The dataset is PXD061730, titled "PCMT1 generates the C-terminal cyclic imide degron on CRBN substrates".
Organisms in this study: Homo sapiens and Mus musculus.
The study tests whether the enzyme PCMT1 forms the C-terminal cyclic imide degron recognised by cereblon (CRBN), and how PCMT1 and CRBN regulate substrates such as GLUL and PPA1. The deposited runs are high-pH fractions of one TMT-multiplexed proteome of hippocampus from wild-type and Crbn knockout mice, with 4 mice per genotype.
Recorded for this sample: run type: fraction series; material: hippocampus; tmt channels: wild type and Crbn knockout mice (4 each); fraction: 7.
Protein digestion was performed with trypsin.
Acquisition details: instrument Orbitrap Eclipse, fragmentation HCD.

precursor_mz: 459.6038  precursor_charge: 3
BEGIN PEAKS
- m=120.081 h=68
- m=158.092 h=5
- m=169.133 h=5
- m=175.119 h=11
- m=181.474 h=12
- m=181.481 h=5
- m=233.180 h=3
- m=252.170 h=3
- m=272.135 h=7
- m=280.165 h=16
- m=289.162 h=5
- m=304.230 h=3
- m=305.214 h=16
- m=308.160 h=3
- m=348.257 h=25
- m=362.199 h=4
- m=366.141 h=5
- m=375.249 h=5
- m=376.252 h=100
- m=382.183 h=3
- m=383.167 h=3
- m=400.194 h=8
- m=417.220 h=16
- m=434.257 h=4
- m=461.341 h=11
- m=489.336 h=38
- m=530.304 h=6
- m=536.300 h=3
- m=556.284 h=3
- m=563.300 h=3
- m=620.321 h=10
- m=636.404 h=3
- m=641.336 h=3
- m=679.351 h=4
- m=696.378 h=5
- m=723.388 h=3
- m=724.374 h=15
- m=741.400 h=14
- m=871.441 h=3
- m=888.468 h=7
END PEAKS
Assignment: (tmtpro)-AIFQT(-h2o)IQNR (90%)
Mods: a TMTpro tag on the N-terminus and dehydration on T5
Precursor error: -0.1 ppm
Backbone bonds with an ion: 7 of 8
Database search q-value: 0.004
Neutral mass: 1375.790 Da
Residues whose order the peaks leave open: Q4-T5
Assignments: b1 (376.252), F immonium (120.081), b2 (489.336), a1 (348.257), y3 (417.220), cleaved tag (305.214), y6-17 (724.374), y6 (741.400), y1 (175.119), a2 (461.341), y3-17 (400.194), y2-17 (272.135), y7 (888.468), y4 (530.304), y2 (289.162), y1-17 (158.092), y6-18(2+) (362.199), y6-18 (723.388), b3 (636.404), y7-17 (871.441)